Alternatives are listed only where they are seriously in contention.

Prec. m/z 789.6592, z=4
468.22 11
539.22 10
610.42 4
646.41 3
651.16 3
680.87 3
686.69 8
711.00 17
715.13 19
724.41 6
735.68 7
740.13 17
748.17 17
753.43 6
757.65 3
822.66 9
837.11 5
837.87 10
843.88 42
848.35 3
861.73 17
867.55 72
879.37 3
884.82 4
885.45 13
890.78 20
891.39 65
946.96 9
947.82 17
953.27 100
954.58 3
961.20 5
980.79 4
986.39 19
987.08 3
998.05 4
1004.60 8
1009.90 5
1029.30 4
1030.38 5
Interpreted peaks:
y4 468.22
y15(2+) 822.66
y18(2+) +HYI 1029.30
y18(3+) 686.69
y22(3+) 843.88
y23(3+) +A 867.55
y25(3+) +WA 953.27
b9 986.39
b5-H2O 539.22
y20(3+) or b13-H2O(2+) 748.17
Proposed sequence: EAVWAAWTALHYINSHEASPSRPLALHK
Conf.: 90%
PTMs: none | Chemical formula: C145H215N41O39 | Calculated mass: 3154.6101 Da | Explained intensity: 50% | Bonds covered: 7 of 27 | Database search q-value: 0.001 | Observed mass: 3154.608 Da | Residues whose order the peaks leave open: E1-V3, W4-A5, W7-A9, H11-I13, N14-L24, A25-K28

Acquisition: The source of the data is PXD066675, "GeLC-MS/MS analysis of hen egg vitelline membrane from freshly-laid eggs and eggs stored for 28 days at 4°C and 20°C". The sample is from Gallus gallus. Recorded for this sample: strain: Lohmann Tradition laying hens; material: egg vitelline membrane; time: 0 days (freshly laid); treatment: none (freshly laid). The proteins had been digested by trypsin. Which instrument? LTQ Orbitrap Velos. MS2 resolution: low (0.5 m/z tolerance).